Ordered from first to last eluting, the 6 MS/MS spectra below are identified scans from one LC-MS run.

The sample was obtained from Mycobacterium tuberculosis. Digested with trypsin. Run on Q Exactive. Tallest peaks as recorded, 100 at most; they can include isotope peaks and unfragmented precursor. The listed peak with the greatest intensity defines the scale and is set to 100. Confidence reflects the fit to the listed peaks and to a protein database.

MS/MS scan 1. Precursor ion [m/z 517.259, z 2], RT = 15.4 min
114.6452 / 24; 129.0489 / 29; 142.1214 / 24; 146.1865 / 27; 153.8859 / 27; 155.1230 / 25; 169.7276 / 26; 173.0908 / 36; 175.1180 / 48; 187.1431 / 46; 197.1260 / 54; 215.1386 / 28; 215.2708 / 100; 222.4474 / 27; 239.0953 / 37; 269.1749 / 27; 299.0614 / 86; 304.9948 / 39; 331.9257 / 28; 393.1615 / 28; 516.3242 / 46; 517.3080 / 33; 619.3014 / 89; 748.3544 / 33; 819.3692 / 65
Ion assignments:
mz,ion
175.12,y1 +R
619.30,y6
748.35,y7 +E
819.37,y8 +A
215.14,b2 +LT
197.13,b2-H2O
187.14,a2
Plausible peptides:
* LTAEGGAMQR, fairly high, 90%
Modified residues: none; Bonds covered: 4 of 9; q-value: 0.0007

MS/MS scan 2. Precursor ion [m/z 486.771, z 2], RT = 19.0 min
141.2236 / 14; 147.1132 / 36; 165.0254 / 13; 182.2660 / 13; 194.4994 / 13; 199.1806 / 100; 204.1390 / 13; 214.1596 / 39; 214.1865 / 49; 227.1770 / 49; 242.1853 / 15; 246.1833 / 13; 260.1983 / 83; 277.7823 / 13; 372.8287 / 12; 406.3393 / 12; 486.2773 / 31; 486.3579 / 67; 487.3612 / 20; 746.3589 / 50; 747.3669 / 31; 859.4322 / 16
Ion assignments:
mz,ion
147.11,y1 +K
246.18,y2 +V
746.36,y7
227.18,b2 +II
199.18,a2
747.37,y7 iso1
Plausible peptides:
* IIGQEDAVK, fairly high, 90%
Modified residues: none; Bonds covered: 3 of 8; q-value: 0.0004

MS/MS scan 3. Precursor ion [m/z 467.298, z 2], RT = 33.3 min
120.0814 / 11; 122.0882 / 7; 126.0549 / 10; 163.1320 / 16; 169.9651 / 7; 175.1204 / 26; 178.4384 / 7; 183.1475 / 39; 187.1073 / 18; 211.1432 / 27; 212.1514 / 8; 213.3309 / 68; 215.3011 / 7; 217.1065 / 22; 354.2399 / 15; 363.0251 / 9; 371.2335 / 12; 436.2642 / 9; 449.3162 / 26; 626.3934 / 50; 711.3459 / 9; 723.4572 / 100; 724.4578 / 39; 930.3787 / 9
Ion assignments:
mz,ion
175.12,y1 +R
626.39,y6
723.46,y7 +P
211.14,b2 +LP
183.15,a2
724.46,y7 iso1
Plausible peptides:
* LPPPAAVLR, fairly high, 90%
Modified residues: none; Bonds covered: 3 of 8; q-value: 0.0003

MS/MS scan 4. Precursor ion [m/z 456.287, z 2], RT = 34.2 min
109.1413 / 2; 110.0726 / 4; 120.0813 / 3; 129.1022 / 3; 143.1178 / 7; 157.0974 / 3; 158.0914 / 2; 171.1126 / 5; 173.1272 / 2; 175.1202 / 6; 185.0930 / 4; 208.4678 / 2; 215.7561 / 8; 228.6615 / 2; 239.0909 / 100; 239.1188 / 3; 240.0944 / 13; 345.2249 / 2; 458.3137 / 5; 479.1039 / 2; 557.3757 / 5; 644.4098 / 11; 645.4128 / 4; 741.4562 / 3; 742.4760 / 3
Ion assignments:
mz,ion
175.12,y1 +R
345.22,y3 +LG
458.31,y4 +L
557.38,y5 +V
644.41,y6 +S
741.46,y7 +P
171.11,b2 +VA
158.09,y1-NH3
143.12,a2
645.41,y6 iso1
Plausible peptides:
* VAPSVLLGR, high, 99%
Modified residues: none; Bonds covered: 6 of 8; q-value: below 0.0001

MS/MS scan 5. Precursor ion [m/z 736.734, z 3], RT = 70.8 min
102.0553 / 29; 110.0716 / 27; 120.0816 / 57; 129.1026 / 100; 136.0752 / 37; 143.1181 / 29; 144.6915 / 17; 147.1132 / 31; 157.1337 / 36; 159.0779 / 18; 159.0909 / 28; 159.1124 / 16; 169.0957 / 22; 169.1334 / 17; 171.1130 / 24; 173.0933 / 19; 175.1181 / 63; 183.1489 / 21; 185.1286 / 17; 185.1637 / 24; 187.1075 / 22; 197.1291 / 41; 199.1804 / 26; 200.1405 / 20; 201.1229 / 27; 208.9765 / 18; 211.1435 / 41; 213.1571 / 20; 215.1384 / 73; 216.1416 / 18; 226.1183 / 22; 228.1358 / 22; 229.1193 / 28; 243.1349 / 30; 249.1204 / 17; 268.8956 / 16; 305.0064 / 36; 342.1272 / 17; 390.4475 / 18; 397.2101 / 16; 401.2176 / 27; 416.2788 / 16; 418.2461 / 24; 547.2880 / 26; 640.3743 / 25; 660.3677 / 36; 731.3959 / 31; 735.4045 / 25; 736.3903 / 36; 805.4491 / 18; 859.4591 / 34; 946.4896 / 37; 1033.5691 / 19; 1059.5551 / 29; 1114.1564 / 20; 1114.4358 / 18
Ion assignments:
mz,ion
175.12,y1 +R
418.25,y4 +AAT
547.29,y5 +E
660.37,y6 +I
731.40,y7 +A
859.46,y8 +Q
946.49,y9 +S
229.12,b2 +ID
401.22,y4-NH3
397.21,b7-NH3++
201.12,a2
102.06,E immonium
Plausible peptides:
* IDKNPELEPLLSQAIEAATR, fairly high, 90%
Modified residues: none; Bonds covered: 8 of 19; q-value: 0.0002

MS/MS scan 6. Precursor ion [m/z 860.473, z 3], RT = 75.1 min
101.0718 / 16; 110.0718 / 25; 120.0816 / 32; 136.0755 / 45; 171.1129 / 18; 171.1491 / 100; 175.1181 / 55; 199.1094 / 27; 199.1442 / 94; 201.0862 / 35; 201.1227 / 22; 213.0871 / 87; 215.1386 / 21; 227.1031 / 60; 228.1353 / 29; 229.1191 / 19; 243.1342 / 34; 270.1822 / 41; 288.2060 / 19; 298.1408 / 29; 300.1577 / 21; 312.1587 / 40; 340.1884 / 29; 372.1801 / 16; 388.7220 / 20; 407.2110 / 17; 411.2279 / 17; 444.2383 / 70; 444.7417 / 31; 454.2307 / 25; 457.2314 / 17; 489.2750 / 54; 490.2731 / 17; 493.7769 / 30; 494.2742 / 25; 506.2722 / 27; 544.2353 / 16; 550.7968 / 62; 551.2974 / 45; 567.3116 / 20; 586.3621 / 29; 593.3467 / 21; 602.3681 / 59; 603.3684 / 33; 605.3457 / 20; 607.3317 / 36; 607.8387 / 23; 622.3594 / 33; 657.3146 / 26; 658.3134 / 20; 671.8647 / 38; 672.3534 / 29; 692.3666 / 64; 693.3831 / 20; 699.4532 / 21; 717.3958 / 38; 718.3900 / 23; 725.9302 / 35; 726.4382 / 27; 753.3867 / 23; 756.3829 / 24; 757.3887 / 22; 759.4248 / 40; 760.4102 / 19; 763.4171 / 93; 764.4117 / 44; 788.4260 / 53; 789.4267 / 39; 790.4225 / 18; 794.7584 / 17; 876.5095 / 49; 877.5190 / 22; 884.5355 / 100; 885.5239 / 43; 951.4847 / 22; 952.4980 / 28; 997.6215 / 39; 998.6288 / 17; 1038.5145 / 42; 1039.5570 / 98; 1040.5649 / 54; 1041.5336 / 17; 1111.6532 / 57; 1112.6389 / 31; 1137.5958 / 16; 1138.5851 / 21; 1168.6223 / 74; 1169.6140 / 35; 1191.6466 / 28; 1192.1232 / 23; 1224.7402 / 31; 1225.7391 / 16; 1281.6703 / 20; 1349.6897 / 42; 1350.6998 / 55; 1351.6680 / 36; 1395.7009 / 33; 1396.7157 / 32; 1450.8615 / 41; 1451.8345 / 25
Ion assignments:
mz,ion
175.12,y1 +R
407.21,y3 +MT
506.27,y4 +V
605.35,y5 +V
692.37,y6 +S
763.42,y7 +A
876.51,y8 +L
1039.56,y9 +Y
1168.62,y10 +E
1281.67,y11 +I
1395.70,y12 +N
199.14,b2 +VV
171.15,a2
270.18,int. GIV
101.07,Q immonium
110.07,H immonium
136.08,Y immonium
877.52,y8 iso1
1040.56,y9 iso1
1396.72,y12 iso1
Plausible peptides:
* VVPPGTGIVHQVNIEYLASVVMTR, high, 99%
Modified residues: none; Bonds covered: 12 of 23; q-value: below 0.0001